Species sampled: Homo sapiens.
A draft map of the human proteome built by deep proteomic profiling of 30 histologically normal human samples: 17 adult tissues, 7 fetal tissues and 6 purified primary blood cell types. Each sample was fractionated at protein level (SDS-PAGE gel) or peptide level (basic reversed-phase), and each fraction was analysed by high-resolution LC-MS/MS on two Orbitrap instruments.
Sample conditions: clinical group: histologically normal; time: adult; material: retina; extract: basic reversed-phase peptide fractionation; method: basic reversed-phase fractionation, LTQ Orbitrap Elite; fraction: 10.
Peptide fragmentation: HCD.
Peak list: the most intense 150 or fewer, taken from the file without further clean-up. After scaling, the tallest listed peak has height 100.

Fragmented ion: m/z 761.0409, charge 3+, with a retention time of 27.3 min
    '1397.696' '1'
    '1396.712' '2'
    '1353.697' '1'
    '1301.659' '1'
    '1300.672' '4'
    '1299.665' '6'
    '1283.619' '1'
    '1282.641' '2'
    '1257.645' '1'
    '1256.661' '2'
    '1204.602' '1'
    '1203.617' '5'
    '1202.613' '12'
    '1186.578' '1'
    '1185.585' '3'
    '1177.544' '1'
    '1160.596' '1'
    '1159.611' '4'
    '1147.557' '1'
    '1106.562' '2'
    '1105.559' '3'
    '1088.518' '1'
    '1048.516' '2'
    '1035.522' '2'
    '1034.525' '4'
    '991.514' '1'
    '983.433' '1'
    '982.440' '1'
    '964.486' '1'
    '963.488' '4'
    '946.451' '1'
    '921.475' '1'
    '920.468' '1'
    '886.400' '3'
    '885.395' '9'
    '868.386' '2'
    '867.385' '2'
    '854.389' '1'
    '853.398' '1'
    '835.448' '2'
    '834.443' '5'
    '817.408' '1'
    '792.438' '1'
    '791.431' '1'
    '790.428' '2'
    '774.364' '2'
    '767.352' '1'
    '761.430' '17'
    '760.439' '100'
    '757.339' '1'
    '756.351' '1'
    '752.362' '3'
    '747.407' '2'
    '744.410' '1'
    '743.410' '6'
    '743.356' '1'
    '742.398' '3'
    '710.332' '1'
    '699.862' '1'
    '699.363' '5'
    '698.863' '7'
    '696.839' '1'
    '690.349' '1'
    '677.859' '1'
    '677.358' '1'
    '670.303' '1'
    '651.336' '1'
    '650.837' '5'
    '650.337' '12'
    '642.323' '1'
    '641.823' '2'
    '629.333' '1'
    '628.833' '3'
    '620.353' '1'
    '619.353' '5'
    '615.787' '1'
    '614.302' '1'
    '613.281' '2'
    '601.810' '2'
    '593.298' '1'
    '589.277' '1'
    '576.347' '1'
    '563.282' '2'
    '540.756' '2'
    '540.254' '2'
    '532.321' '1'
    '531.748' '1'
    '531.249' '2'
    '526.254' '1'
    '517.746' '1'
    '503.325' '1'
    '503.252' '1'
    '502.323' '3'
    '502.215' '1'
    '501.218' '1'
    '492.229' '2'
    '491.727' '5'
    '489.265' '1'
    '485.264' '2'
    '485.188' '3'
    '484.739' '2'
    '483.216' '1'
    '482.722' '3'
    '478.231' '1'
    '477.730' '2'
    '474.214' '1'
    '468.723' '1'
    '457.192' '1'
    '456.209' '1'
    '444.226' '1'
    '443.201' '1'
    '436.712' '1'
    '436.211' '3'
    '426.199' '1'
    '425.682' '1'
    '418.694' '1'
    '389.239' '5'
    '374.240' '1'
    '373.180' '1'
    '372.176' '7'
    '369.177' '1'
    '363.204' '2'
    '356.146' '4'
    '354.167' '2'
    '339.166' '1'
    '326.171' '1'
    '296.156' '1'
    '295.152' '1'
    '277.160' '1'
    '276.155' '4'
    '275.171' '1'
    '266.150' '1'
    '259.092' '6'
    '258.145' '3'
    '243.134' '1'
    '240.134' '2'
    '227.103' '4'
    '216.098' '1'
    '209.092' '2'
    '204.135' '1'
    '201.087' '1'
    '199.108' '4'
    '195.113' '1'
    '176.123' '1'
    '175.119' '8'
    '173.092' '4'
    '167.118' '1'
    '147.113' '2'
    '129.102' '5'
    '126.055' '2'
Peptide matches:
1. PEEEKGSQPPPAAESQSSLR(+0.98)R | 98%
Calculated monoisotopic mass: 2280.0982 Da; Precursor error: +1.2 ppm; Organism: Homo sapiens; Observed mass: 2280.101 Da
Interpreted peaks: 175.119: y(1), 532.321: y(4), 619.353: y(5), 747.407: y(6), 834.443: y(7), 963.488: y(8), 1034.525: y(9), 1105.559: y(10), 1202.613: y(11), 601.810: y(11)^2+, 1299.665: y(12), 650.337: y(12)^2+, 1396.712: y(13), 698.863: y(13)^2+, 227.103: b(2), 356.146: b(3), 485.188: b(4), 613.281: b(5), 670.303: b(6), 757.339: b(7), 885.395: b(8), 443.201: b(8)^2+, 982.440: b(9), 491.727: b(9)^2+, 540.254: b(10)^2+, 946.451: y(8)-17, 1185.585: y(11)-17, 593.298: y(11)-17^2+, 1282.641: y(12)-17, 641.823: y(12)-17^2+, 690.349: y(13)-17^2+, 209.092: b(2)-18, 867.385: b(8)-18, 482.722: b(9)-18^2+, 483.216: b(9)-17^2+, 531.249: b(10)-18^2+, 615.787: b(12)-17^2+, 199.108: a(2), 457.192: a(4), 167.118: internal PP-28, 173.092: internal AE-28, 195.113: internal PP, 201.087: internal AE, 216.098: internal SQ, 240.134: internal PAA, 258.145: internal EK, 259.092: internal EE, 266.150: internal PPA, 363.204: internal PPPA, 369.177: internal PAAE, 456.209: internal PAAES, 563.282: internal PPPAAE, 176.123: y(1) 13C, 492.229: b(9)^2+ 13C, 531.748: b(10)-18^2+ 13C, 540.756: b(10)^2+ 13C, 620.353: y(5) 13C, 642.323: y(12)-17^2+ 13C, 650.837: y(12)^2+ 13C, 651.336: y(12)^2+ 13C2, 699.363: y(13)^2+ 13C, 699.862: y(13)^2+ 13C2, 835.448: y(7) 13C, 868.386: b(8)-18 13C, 886.400: b(8) 13C, 964.486: y(8) 13C, 1035.522: y(9) 13C, 1106.562: y(10) 13C, 1186.578: y(11)-17 13C, 1203.617: y(11) 13C, 1300.672: y(12) 13C